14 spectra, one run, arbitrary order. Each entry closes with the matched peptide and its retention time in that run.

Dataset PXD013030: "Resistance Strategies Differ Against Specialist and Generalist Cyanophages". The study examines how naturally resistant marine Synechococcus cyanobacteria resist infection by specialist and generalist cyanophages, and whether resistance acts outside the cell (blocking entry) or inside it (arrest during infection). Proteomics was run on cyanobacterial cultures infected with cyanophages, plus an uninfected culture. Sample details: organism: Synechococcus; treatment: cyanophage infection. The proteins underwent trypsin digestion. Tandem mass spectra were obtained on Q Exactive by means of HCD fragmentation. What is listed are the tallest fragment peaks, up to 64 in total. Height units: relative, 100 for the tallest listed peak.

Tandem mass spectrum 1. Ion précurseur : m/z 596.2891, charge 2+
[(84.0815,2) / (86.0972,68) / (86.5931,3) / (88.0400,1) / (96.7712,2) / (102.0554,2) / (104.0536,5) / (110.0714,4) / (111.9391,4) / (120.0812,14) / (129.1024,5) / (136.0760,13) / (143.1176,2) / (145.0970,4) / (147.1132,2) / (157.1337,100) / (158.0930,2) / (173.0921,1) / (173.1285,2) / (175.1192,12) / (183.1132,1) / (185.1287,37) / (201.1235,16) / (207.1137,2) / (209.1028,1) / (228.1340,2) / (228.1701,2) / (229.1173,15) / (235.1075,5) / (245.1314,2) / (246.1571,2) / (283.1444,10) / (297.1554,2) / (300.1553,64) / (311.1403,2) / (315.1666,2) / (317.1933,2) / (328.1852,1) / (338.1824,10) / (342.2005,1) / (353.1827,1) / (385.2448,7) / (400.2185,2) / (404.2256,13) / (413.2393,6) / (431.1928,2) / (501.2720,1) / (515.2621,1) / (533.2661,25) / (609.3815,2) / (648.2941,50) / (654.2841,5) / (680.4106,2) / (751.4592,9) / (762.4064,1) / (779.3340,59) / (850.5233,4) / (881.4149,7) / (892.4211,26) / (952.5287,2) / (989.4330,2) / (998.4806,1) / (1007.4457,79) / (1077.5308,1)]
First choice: AIDLMDESAAR, confident
Explained peaks: imm L/I 86.0972 | imm D 88.0400 | imm E 102.0554 | imm M 104.0536 | a2 157.1337 | y1-17 158.0930 | y1 175.1192 | b2 185.1287 | internal-ID-28 201.1235 | internal-ID 229.1173 | internal-LM 245.1314 | y2 246.1571 | b3 300.1553 | y3 317.1933 | internal-IDL 342.2005 | a4 385.2448 | y4 404.2256 | b4 413.2393 | y5-18 515.2621 | y5 533.2661 | y6 648.2941 | y7 779.3340 | y8 892.4211 | y9-18 989.4330 | y9 1007.4457
Recorded at 128.4 min

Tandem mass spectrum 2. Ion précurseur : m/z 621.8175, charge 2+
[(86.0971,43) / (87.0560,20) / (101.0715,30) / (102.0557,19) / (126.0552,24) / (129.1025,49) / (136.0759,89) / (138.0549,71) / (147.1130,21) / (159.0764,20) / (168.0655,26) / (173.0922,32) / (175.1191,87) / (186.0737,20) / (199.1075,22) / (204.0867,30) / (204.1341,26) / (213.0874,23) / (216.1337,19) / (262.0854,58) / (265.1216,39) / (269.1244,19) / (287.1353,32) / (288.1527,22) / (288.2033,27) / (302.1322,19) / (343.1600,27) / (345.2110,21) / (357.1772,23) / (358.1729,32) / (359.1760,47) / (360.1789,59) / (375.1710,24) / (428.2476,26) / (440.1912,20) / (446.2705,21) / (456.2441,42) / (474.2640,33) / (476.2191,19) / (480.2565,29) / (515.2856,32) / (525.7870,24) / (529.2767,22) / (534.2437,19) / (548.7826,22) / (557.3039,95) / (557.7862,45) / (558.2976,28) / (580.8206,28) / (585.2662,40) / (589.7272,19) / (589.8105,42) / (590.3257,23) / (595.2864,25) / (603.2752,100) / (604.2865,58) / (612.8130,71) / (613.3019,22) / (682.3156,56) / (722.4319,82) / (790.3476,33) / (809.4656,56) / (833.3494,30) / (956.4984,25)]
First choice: GAGTM[Oxidation]SPHTVLR, confident
Explained peaks: imm L/I 86.0971 | a2 101.0715 | y1 175.1191 | b4-18 269.1244 | b4 287.1353 | y2 288.2033 | y10-64^2 525.7870 | y9^2 529.2767 | y10-18^2 548.7826 | y10^2 557.7862 | prec-18^2 612.8130 | prec-17^2 613.3019 | y6 722.4319 | y7 809.4656 | y8 956.4984
Recorded at 61.4 min

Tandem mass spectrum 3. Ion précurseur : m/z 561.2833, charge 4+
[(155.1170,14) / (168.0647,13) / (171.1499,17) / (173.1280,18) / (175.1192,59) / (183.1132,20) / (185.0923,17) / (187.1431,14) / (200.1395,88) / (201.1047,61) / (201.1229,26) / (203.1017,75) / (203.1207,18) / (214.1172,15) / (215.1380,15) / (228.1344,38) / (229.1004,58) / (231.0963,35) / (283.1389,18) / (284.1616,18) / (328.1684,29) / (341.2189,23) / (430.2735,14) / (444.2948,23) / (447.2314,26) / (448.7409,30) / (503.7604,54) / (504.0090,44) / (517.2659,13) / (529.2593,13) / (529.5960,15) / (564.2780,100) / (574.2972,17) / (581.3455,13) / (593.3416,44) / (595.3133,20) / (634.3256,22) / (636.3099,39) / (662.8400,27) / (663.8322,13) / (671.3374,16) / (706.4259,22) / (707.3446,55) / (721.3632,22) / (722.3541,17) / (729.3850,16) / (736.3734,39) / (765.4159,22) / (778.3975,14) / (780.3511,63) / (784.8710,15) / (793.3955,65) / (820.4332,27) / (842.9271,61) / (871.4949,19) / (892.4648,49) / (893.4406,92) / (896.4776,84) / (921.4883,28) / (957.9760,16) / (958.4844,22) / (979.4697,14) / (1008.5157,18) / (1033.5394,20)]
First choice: TEPMVVNFGPHHPSMHGVLR, confident
Explained peaks: y1 175.1192 | a2 203.1017 | b2 231.0963 | internal-PMV 328.1684 | y4 444.2948 | y8^2 448.7409 | y18^4 503.7604 | y18^4 M+1 504.0090 | y9^2 517.2659 | y14^3 529.2593 | y14^3 M+1 529.5960 | y5 581.3455 | y16^3 595.3133 | y11^2 634.3256 | y12^2 662.8400 | y18^3 671.3374 | b13^2 722.3541 | y13^2 736.3734 | y14-17^2 784.8710 | y14^2 793.3955 | y15^2 842.9271 | y16^2 892.4648 | y8 896.4776 | y17^2 957.9760 | y17^2 M+1 958.4844 | y9 1033.5394
Recorded at 134.4 min

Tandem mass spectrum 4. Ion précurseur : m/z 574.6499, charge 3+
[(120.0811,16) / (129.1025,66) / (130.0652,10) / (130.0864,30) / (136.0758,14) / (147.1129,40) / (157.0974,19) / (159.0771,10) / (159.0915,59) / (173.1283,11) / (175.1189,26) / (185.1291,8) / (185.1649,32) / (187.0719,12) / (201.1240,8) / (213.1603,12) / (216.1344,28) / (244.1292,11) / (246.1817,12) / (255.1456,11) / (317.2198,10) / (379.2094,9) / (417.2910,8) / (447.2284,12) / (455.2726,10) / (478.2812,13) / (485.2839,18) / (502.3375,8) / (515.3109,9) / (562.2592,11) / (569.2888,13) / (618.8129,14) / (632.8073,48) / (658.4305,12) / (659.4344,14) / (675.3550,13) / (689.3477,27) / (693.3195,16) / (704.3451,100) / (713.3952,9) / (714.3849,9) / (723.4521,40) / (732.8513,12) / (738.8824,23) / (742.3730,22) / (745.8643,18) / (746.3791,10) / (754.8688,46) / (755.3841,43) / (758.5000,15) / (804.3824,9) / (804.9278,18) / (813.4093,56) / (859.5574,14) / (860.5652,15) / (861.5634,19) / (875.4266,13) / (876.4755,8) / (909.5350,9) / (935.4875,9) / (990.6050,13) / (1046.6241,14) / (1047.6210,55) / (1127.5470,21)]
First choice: IVDRDEAWAAHLVVK, confident
Explained peaks: y1-18 129.1025 | y1-17 130.0864 | y1 147.1129 | imm W 159.0915 | y3^2 173.1283 | a2 185.1649 | b2 213.1603 | y2 246.1817 | b11^2 632.8073 | b12^2 689.3477 | b13^2 738.8824 | y14^2 804.9278 | b10 1127.5470
Recorded at 132.3 min

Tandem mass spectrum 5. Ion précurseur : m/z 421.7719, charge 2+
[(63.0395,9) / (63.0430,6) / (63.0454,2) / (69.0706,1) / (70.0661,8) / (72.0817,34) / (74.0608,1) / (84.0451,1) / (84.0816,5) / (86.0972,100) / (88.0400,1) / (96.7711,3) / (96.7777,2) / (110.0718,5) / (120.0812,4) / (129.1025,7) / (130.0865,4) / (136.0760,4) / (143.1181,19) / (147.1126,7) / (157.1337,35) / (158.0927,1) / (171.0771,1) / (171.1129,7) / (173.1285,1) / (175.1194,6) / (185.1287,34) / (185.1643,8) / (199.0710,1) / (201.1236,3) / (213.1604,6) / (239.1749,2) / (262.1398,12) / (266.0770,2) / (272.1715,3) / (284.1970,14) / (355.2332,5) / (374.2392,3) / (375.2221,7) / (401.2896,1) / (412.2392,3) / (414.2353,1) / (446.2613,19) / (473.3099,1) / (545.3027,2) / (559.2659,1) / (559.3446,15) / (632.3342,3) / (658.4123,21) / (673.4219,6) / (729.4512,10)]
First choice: LAVIAIDK, confident
Explained peaks: imm V 72.0817 | imm K-17 84.0816 | imm L/I 86.0972 | imm D 88.0400 | y1-18 129.1025 | y1-17 130.0865 | internal-AV-28 143.1181 | y1 147.1126 | a2 157.1337 | internal-AV 171.1129 | b2 185.1287 | internal-VI-28 185.1643 | internal-VI 213.1604 | y2 262.1398 | b3 284.1970 | internal-AVIA 355.2332 | y3 375.2221 | y4 446.2613 | y5 559.3446 | y6 658.4123 | y7 729.4512
Recorded at 124.6 min

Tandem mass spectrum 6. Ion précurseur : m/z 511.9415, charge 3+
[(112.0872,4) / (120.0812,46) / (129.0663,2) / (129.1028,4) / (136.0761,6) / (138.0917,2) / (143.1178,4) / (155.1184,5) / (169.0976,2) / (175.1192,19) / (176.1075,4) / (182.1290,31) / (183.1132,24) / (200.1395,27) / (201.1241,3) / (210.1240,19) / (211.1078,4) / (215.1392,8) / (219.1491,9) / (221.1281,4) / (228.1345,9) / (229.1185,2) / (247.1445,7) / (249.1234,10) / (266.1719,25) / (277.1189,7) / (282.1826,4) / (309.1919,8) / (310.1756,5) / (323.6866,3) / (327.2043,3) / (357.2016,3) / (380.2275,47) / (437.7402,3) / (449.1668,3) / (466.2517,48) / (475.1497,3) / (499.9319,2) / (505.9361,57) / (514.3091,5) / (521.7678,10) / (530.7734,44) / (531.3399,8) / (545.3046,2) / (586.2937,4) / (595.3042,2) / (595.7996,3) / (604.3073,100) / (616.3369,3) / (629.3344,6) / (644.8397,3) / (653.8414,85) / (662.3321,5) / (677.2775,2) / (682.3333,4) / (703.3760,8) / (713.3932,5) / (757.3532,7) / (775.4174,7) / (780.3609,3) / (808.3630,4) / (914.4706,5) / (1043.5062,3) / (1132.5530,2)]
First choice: QVVFEGDLDSLRR, confident
Explained peaks: imm R-17 112.0872 | imm F 120.0812 | y1 175.1192 | internal-SL-18 183.1132 | a2 200.1395 | internal-SL 201.1241 | b2-18 210.1240 | b2-17 211.1078 | internal-VF-28 219.1491 | b2 228.1345 | internal-DL 229.1185 | internal-VF 247.1445 | internal-FE-28 249.1234 | y4^2 266.1719 | internal-FE 277.1189 | b3-18 309.1919 | b3-17 310.1756 | y5^2 323.6866 | b3 327.2043 | y6^2 380.2275 | y7^2 437.7402 | internal-FEGD 449.1668 | y8^2 466.2517 | prec-18^3 505.9361 | y4-17 514.3091 | y9-18^2 521.7678 | y9^2 530.7734 | y4 531.3399 | b5-17 586.2937 | y10-18^2 595.3042 | y10-17^2 595.7996 | y10^2 604.3073 | y5-17 629.3344 | y11-18^2 644.8397 | y11^2 653.8414 | y12^2 703.3760 | b7-18 757.3532 | y8-17 914.4706 | y9-17 1043.5062
Recorded at 149.4 min

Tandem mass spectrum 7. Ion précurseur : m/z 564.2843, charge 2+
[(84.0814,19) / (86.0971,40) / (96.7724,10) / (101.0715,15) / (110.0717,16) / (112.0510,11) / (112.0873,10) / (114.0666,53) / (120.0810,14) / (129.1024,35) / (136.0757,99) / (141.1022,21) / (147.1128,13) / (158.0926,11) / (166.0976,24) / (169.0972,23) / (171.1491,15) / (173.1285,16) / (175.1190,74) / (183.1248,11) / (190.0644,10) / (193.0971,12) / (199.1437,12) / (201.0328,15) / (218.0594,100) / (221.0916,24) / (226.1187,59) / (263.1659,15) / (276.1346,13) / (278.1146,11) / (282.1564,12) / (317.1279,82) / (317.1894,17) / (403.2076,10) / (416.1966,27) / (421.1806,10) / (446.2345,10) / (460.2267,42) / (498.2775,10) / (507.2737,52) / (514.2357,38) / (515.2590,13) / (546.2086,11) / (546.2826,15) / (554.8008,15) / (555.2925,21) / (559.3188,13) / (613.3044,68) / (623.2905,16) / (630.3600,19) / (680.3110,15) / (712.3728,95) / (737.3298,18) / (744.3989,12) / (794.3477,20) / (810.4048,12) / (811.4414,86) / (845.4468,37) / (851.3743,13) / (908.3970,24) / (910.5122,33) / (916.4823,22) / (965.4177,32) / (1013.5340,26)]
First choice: GC[Carbamidomethyl]VVVVSHDR, confident
Explained peaks: imm H 110.0717 | imm R-17 112.0873 | y1-17 158.0926 | y1 175.1190 | a2 190.0644 | b2 218.0594 | b3 317.1279 | b4 416.1966 | y4 514.2357 | b5 515.2590 | y5 613.3044 | y6 712.3728 | y7 811.4414 | y8 910.5122
Recorded at 63.0 min

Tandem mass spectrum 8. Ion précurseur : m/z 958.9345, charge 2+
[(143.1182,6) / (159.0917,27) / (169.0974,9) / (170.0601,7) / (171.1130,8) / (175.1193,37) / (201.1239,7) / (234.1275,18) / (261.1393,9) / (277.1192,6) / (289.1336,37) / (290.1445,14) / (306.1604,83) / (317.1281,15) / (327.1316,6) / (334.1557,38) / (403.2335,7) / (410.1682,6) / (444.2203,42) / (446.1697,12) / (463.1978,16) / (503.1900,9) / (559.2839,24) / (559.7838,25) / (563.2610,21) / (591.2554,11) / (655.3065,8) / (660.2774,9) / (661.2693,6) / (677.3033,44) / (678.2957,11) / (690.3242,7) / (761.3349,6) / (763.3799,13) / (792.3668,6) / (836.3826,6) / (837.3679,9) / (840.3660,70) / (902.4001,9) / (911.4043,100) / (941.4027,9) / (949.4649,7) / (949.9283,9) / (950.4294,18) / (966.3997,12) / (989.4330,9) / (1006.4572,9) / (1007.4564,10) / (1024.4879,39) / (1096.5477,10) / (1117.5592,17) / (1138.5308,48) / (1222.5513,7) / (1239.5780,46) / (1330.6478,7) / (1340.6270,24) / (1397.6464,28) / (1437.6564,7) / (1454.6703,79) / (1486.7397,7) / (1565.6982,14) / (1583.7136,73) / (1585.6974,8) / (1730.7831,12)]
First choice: WFEGGTTNLSFNC[Carbamidomethyl]LDR, confident
Explained peaks: imm W 159.0917 | y1 175.1193 | internal-LS 201.1239 | internal-FE 277.1192 | y2 290.1445 | a2 306.1604 | b2 334.1557 | y3 403.2335 | b3 463.1978 | internal-NC[Carbamidomethyl]LD 503.1900 | y4 563.2610 | b6-18 660.2774 | y5 677.3033 | y12-18^2 690.3242 | y14^2 792.3668 | y7 911.4043 | prec-18^2 949.9283 | prec-17^2 950.4294 | b9-17 989.4330 | b9 1006.4572 | y8-17 1007.4564 | y8 1024.4879 | y9 1138.5308 | b11-18 1222.5513 | y10 1239.5780 | y11 1340.6270 | y12 1397.6464 | y13-17 1437.6564 | y13 1454.6703 | y14-18 1565.6982 | y14 1583.7136 | y15 1730.7831
Recorded at 174.4 min

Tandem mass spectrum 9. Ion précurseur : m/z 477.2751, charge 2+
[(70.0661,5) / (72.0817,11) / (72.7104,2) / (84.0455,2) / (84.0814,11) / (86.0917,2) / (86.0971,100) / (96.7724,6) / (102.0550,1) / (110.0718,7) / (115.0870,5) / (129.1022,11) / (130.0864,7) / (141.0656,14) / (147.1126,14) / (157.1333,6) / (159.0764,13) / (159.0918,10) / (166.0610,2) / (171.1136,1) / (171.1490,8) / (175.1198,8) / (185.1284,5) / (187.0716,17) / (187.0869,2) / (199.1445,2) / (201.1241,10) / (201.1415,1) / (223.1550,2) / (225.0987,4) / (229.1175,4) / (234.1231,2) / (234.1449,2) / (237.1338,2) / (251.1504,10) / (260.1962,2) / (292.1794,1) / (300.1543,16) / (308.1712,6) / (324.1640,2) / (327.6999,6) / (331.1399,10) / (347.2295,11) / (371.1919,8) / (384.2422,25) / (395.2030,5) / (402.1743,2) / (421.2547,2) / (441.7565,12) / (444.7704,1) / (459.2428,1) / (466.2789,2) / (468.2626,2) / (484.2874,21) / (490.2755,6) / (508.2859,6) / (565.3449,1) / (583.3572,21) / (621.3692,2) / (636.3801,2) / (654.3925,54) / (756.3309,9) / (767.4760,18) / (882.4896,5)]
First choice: ADIAVHSLK, confident
Explained peaks: imm V 72.0817 | imm K-17 84.0814 | imm L/I 86.0971 | imm H 110.0718 | y1-18 129.1022 | y1-17 130.0864 | y1 147.1126 | internal-IA-28 157.1333 | a2 159.0764 | internal-AV 171.1136 | internal-IA 185.1284 | b2 187.0716 | internal-SL 201.1241 | internal-HS 225.0987 | internal-DI 229.1175 | internal-VH 237.1338 | y2 260.1962 | y5^2 292.1794 | b3 300.1543 | internal-AVH 308.1712 | internal-VHS 324.1640 | y6^2 327.6999 | y3 347.2295 | b4 371.1919 | y7^2 384.2422 | internal-AVHS 395.2030 | internal-IAVH 421.2547 | y8^2 441.7565 | y4-18 466.2789 | y4 484.2874 | y5-18 565.3449 | y5 583.3572 | y6-18 636.3801 | y6 654.3925 | y7 767.4760
Recorded at 76.6 min

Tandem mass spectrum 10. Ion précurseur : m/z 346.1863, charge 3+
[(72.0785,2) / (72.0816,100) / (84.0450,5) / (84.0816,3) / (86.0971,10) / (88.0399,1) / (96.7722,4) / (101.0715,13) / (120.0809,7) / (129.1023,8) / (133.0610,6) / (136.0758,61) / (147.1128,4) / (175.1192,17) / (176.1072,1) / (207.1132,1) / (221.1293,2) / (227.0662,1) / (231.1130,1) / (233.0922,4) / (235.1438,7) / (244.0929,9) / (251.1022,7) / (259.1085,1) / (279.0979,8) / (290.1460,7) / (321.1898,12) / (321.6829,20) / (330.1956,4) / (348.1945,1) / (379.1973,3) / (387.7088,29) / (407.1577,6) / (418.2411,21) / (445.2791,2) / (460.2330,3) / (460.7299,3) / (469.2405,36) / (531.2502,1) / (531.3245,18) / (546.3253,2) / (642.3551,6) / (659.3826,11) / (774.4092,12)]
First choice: VYDQIKDR, confident
Explained peaks: imm V 72.0816 | imm Q-17 84.0450 | imm K-17 84.0816 | imm L/I 86.0971 | imm D 88.0399 | imm Q 101.0715 | imm Y 136.0758 | y1 175.1192 | a2 235.1438 | internal-DQ 244.0929 | internal-YD-28 251.1022 | internal-YD 279.0979 | y2 290.1460 | y5-18^2 321.1898 | y5-17^2 321.6829 | y5^2 330.1956 | y6-17^2 379.1973 | y6^2 387.7088 | internal-YDQ 407.1577 | y3 418.2411 | y7-18^2 460.2330 | y7-17^2 460.7299 | y7^2 469.2405 | y4 531.3245 | y5-17 642.3551 | y5 659.3826 | y6 774.4092
Recorded at 61.3 min

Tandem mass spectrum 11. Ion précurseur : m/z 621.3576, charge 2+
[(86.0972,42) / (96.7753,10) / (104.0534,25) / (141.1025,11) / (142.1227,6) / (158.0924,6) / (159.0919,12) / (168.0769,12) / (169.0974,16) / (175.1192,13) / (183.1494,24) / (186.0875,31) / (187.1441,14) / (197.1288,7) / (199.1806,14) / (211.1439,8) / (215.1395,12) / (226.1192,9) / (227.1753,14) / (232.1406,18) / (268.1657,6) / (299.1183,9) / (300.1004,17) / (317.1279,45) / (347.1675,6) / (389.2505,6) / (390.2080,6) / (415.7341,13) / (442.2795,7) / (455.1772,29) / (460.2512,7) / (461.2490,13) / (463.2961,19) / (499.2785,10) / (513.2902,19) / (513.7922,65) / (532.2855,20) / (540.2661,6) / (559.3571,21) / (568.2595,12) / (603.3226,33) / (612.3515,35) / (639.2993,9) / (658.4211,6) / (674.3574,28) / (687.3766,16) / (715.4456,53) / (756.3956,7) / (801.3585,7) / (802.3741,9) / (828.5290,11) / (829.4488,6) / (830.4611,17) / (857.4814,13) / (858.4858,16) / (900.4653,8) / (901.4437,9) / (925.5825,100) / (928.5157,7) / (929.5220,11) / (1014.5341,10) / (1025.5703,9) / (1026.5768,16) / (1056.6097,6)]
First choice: QGMPIGVAVTLR, confident
Explained peaks: imm L/I 86.0972 | imm M 104.0534 | a2 158.0924 | b2-18 168.0769 | y1 175.1192 | internal-PI-28 183.1494 | b2 186.0875 | internal-TL-28 187.1441 | internal-TL-18 197.1288 | internal-PI 211.1439 | internal-TL 215.1395 | internal-PIG 268.1657 | b3-18 299.1183 | b3-17 300.1004 | b3 317.1279 | y3 389.2505 | y9^2 463.2961 | y5 559.3571 | prec-18^2 612.3515 | y6 658.4211 | y7 715.4456 | y8 828.5290 | y9 925.5825
Recorded at 162.7 min

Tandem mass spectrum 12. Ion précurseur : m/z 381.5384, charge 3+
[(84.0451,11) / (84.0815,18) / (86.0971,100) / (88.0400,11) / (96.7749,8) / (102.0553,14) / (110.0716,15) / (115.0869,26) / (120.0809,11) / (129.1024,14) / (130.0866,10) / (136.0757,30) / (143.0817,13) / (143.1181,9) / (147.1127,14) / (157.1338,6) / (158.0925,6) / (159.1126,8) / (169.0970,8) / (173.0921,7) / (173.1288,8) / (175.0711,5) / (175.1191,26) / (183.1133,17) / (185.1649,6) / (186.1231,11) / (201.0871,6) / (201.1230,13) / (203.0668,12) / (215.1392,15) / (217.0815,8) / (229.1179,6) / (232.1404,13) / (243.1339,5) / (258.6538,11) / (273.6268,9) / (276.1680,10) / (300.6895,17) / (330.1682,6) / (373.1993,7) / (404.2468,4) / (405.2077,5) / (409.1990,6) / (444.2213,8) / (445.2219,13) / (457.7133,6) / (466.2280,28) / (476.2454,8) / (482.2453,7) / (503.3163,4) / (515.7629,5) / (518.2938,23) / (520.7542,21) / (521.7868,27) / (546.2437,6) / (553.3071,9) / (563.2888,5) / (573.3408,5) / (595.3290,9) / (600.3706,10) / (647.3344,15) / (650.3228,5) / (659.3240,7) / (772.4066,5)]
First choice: AAEVILHSM[Oxidation]R, probable
Explained peaks: imm E-18 84.0451 | imm L/I 86.0971 | imm E 102.0553 | imm H 110.0716 | a2 115.0869 | b2 143.0817 | y1-17 158.0925 | y1 175.1191 | y4^2 273.6268 | y5^2 330.1682 | y4-64 482.2453 | y4 546.2437 | y5-64 595.3290 | y5 659.3240 | y6 772.4066
Recorded at 71.0 min

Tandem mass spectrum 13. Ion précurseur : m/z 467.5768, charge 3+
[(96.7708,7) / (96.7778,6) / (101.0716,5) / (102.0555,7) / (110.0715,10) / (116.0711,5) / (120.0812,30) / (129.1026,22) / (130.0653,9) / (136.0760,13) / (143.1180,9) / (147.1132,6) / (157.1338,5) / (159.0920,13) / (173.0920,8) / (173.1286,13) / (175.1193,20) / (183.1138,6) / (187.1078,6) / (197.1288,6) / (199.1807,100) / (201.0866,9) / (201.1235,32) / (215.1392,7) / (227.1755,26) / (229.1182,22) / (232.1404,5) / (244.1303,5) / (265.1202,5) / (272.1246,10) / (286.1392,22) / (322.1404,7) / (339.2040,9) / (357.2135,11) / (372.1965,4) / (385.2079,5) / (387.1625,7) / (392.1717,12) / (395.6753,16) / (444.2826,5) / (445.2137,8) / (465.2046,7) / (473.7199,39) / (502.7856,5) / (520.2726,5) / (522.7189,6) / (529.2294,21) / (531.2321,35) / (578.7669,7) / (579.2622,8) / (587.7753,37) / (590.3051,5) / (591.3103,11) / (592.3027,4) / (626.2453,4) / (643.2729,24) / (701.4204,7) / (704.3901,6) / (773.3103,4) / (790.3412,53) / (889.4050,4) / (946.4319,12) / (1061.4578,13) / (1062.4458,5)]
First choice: IILDGVFNHC[Carbamidomethyl]GR, confident
Explained peaks: imm H 110.0715 | imm F 120.0812 | y1 175.1193 | a2 199.1807 | internal-LD-28 201.1235 | b2 227.1755 | internal-LD 229.1182 | y2 232.1404 | y4^2 265.1202 | internal-DGV 272.1246 | internal-LDG 286.1392 | y5^2 322.1404 | internal-LDGV 385.2079 | y6-17^2 387.1625 | y3 392.1717 | y6^2 395.6753 | y7^2 445.2137 | y8-17^2 465.2046 | y8^2 473.7199 | y9-17^2 522.7189 | y4 529.2294 | y9^2 531.2321 | y10-18^2 578.7669 | y10-17^2 579.2622 | y10^2 587.7753 | y5-17 626.2453 | y5 643.2729 | y6-17 773.3103 | y6 790.3412 | y7 889.4050 | y8 946.4319 | y9 1061.4578
Recorded at 158.8 min

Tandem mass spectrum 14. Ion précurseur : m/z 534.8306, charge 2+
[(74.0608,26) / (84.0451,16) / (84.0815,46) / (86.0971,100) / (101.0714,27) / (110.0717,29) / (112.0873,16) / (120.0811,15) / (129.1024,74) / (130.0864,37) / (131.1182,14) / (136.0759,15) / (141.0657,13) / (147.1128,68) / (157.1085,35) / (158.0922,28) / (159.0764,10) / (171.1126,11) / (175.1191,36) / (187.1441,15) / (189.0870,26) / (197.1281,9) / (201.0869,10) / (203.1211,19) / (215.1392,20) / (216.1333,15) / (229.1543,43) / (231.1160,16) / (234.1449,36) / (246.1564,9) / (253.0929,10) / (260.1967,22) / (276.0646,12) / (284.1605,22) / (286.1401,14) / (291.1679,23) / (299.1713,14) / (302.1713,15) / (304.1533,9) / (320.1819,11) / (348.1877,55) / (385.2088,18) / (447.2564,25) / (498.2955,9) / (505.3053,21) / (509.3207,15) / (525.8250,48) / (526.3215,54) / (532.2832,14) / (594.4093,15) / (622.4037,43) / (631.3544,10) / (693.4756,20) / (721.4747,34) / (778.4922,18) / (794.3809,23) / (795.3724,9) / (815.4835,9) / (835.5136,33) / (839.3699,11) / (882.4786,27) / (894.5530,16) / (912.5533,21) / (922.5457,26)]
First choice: RPLAAIVGGSK, confident
Explained peaks: imm K-17 84.0815 | imm L/I 86.0971 | imm R-17 112.0873 | y1-18 129.1024 | y1-17 130.0864 | y1 147.1128 | y2-18 216.1333 | y2 234.1449 | b5-18^2 246.1564 | y3 291.1679 | y4 348.1877 | y5 447.2564 | b5 509.3207 | prec-18^2 525.8250 | prec-17^2 526.3215 | a6 594.4093 | b6 622.4037 | a7 693.4756 | b7 721.4747 | b8 778.4922 | b9 835.5136 | a10 894.5530 | y10 912.5533 | b10 922.5457
Recorded at 87.2 min